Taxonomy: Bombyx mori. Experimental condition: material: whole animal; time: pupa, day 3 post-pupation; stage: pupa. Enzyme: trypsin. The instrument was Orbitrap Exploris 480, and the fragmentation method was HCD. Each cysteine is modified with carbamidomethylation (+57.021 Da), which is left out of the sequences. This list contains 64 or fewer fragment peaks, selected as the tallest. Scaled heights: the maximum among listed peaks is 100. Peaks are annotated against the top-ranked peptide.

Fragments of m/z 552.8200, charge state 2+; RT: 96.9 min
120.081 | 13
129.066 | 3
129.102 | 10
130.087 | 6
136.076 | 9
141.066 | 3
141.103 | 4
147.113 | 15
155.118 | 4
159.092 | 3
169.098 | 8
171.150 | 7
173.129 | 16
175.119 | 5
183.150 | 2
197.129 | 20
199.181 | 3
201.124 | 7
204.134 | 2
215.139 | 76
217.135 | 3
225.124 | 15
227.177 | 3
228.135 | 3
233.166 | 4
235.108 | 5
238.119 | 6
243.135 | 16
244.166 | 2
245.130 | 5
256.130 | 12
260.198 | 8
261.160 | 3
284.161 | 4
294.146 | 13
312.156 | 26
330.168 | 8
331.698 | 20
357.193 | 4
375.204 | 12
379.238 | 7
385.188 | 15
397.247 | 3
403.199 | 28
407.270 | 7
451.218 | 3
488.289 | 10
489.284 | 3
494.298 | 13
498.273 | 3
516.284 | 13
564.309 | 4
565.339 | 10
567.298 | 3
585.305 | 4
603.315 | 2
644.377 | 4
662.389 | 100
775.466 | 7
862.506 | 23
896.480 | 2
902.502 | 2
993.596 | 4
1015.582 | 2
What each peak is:
y1	147.113
y2	260.198
y3	407.270
y4	494.298
y5	565.339
y6	662.389
y6^2+	331.698
y7	775.466
y8	862.506
y9^2+	488.289
b2	243.135
b3	330.168
y1-H2O	129.102
y1-NH3	130.087
y6-H2O	644.377
y7-H2O^2+	379.238
b2-H2O	225.124
b3-H2O	312.156
a2	215.139
internal-PA-CO	141.103
internal-PA	169.098
internal-LS-CO	173.129
internal-LS	201.124
internal-FI-CO	233.166
internal-SF	235.108
internal-PAS-H2O	238.119
internal-PAS	256.130
internal-FI	261.160
internal-PASF	403.199
internal-PASFI	516.284
imm F	120.081
Peptide: ELSLPASFIK - 0.99
Monoisotopic mass: 1103.6227 Da; Matched intensity: 76%; Bonds covered: 9 of 9; Species: Bombyx mori; Order not fixed by the main ion series: none